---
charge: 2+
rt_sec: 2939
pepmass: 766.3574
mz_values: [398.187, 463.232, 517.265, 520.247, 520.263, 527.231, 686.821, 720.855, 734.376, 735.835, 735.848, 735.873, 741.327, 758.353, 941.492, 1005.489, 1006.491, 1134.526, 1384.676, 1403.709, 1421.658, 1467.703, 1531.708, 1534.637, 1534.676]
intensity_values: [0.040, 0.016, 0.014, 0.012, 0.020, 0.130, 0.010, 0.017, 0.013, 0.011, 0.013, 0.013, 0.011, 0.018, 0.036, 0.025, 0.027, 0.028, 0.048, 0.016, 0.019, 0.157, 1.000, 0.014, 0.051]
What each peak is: 398.187 (b3); 463.232 (b4-64); 527.231 (b4); 941.492 (y9-64); 1005.489 (y9); 1006.491 (y9 isotope); 1134.526 (y10); 1384.676 (y12); 1531.708 (precursor)
Candidate peptides:
1. M[+15.9949]HLEPGMSLPM[+15.9949]TR (80%)
2. M[+15.9949]HLEPGM[+15.9949]SLPMTR (10%)

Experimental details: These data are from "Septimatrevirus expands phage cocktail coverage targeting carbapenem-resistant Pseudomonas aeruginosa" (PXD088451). Proteolytic enzyme: trypsin. Spectra were acquired on timsTOF HT.